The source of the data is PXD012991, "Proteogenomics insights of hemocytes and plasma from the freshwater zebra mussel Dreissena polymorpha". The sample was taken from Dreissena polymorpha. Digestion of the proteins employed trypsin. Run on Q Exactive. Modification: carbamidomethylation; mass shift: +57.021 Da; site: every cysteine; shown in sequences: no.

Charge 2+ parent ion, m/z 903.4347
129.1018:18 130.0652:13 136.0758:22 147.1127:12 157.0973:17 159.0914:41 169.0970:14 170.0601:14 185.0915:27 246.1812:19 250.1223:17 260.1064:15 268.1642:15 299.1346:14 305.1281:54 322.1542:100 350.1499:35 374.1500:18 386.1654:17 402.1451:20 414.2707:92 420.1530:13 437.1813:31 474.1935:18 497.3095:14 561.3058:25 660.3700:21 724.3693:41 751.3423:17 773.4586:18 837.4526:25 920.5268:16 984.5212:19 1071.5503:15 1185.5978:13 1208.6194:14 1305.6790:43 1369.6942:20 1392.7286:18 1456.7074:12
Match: WYSPSNSFIYM[Oxidation]PAVK (prob. 99%)
Modified residues: oxidation on M11
Elemental formula: C86H120N18O23S
Theoretical neutral mass: 1804.8494 Da
Error: +3.0 ppm
Bond coverage: 11 of 14
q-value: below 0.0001
Organism: Dreissena polymorpha
Observed mass: 1804.855 Da
Fragment ions:
129.1018 18 y(1)-H2O+
130.0652 13 unknown
136.0758 22 imm Y
147.1127 12 y(1)+
157.0973 17 internal-SP-CO
159.0914 41 imm W
169.0970 14 internal-PA
170.0601 14 unknown
185.0915 27 internal-SP
246.1812 19 y(2)+
250.1223 17 unknown
260.1064 15 unknown
268.1642 15 internal-PAV
299.1346 14 internal-PSN
305.1281 54 unknown
322.1542 100 a(2)+
350.1499 35 b(2)+
374.1500 18 unknown
386.1654 17 internal-SPSN
402.1451 20 unknown
414.2707 92 y(4)+
420.1530 13 unknown
437.1813 31 b(3)+
474.1935 18 unknown
497.3095 14 y(5)-CH4SO+
561.3058 25 y(5)+
660.3700 21 y(6)-CH4SO+
724.3693 41 y(6)+
751.3423 17 unknown
773.4586 18 y(7)-CH4SO+
837.4526 25 y(7)+
920.5268 16 y(8)-CH4SO+
984.5212 19 y(8)+
1071.5503 15 y(9)+
1185.5978 13 y(10)+
1208.6194 14 unknown
1305.6790 43 y(12)-CH4SO+
1369.6942 20 unknown
1392.7286 18 unknown
1456.7074 12 y(13)+